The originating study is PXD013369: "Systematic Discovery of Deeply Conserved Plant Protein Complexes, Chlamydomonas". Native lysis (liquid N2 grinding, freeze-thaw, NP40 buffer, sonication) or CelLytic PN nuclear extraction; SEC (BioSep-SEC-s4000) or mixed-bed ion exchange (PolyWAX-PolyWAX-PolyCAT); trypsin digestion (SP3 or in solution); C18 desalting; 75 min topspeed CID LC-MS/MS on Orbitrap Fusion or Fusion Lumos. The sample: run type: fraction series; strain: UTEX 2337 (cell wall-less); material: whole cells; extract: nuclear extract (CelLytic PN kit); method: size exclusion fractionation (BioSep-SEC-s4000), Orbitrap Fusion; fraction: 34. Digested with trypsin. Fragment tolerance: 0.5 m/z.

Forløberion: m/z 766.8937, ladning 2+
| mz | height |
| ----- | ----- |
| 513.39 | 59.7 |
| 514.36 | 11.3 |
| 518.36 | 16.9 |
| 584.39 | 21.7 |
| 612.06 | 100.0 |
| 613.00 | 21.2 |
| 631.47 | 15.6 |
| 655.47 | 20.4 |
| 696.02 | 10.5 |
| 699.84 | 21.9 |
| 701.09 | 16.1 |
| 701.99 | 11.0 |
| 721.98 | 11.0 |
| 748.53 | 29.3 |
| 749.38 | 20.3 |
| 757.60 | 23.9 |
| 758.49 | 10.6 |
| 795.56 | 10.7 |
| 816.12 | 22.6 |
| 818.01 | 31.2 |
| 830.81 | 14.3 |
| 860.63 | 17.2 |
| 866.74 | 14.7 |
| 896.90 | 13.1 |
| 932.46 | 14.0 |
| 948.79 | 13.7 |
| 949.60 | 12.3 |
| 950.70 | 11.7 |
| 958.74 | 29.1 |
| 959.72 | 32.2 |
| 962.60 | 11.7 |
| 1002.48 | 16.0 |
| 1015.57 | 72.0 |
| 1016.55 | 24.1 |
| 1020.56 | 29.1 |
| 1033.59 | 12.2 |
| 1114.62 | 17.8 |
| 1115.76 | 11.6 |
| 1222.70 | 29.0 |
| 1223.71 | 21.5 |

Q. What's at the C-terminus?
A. Arginine, R.

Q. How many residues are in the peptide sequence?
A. 15 residues.

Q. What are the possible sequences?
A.
* TGLFVGGMDAAPQIR, 99%

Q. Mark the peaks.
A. y4 (513.39), y4 isotope (514.36), b5 (518.36), y5 (584.39), y12++ (631.47), y6 (655.47), b11-H2O (1002.48), y10 (1015.57), y10 isotope (1016.55), b11 (1020.56), y11 (1114.62), y11 isotope (1115.76)

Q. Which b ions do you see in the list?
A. b5 and b11.